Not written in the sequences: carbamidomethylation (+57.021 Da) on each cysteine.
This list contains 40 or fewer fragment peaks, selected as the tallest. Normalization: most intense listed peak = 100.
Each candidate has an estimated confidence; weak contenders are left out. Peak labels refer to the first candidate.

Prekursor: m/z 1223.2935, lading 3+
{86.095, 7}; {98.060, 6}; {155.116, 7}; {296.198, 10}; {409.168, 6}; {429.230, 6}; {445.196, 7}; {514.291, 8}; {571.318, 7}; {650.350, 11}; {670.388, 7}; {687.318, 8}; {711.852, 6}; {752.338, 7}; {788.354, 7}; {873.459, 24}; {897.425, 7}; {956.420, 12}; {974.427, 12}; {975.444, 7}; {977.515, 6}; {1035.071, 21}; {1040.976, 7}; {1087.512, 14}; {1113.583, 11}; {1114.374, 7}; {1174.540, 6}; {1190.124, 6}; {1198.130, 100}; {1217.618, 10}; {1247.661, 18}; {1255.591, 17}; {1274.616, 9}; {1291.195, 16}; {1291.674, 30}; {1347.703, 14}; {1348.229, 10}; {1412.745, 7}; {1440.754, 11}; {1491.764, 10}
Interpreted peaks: 514.291 y5+, 571.318 y6+ +G, 670.388 y7+ +V, 1113.583 y12+, 711.852 y15++ +HGD, 873.459 y18++ +PII, 1035.071 y21++ +PII, 1198.130 y24++ +PDN, 1247.661 y25++ +V, 1291.195 y26++ +S, 1347.703 y27++ +L, 1440.754 y29++ +GE, 429.230 b4+, 687.318 b6+ +EE, 788.354 b7+ +T, 974.427 b9+ +GE, 1087.512 b10+ +L, 1174.540 b11+ +S, 296.198 b3-H2O+, 956.420 b9-H2O+, 1255.591 b12-H2O+, 1217.618 precursor-NH3+++, 650.350 int PDNPII, 86.095 imm. L/I
Interpretation: ITVDEETGELSVPDNPIIPIIHGDGIGTDVGPAAQK 90%
Formula: C160H259N41O57; Calculated mass: 3666.8629 Da; Precursor error: -1.1 ppm; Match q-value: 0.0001; Precursor neutral mass: 3666.859 Da; Order taken from the database: I1-D4, G8-E9, P13-N15, P16-I18, P19-I21, H22-D24, G25-D29, P32-K36

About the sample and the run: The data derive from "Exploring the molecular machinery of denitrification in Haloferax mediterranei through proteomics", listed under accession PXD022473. The sample under study is from Haloferax mediterranei ATCC 33500. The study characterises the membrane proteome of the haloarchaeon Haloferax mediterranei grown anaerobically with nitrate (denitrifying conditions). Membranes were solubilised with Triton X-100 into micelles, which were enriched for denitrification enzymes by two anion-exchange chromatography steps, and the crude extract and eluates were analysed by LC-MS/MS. Sample details: strain: R-4 (ATCC 33500); material: membrane fraction (detergent micelles); genotype: wild type; treatment: anaerobic with 50 mM nitrate (denitrifying); time: 6 days anaerobic incubation; medium: 20% salt water with 0.5% yeast extract; extract: Triton X-100 solubilised membrane proteins; method: reversed-phase peptide LC, positive ESI QTOF, Auto MS/MS. The protein sample was treated with trypsin for digestion. The data were collected using CID fragmentation.